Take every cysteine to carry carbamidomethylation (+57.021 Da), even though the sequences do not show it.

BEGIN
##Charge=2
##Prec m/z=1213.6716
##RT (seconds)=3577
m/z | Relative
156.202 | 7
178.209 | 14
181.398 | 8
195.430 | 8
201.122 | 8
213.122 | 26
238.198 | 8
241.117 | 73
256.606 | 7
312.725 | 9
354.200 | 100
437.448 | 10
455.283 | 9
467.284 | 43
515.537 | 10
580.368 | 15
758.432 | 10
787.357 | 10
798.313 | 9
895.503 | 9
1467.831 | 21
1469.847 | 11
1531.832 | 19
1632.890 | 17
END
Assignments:
1531.832	y15+
1632.890	y16+
241.117	b2+
354.200	b3+
467.284	b4+
580.368	b5+
895.503	b8+
758.432	y8-CH4SO+
1467.831	y15-CH4SO+
213.122	a2+
201.122	int(VT)
455.283	int(LLLD)
Match: [Delta:H(2)C(2)]-DVLLLDVTPLSLGIETM[Oxidation]GGVLTK, probability 0.40

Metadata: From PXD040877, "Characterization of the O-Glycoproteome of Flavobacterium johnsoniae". The sample under study is from Flavobacterium johnsoniae UW101. The peptides result from digestion with trypsin. MS/MS acquired on Orbitrap Fusion Lumos.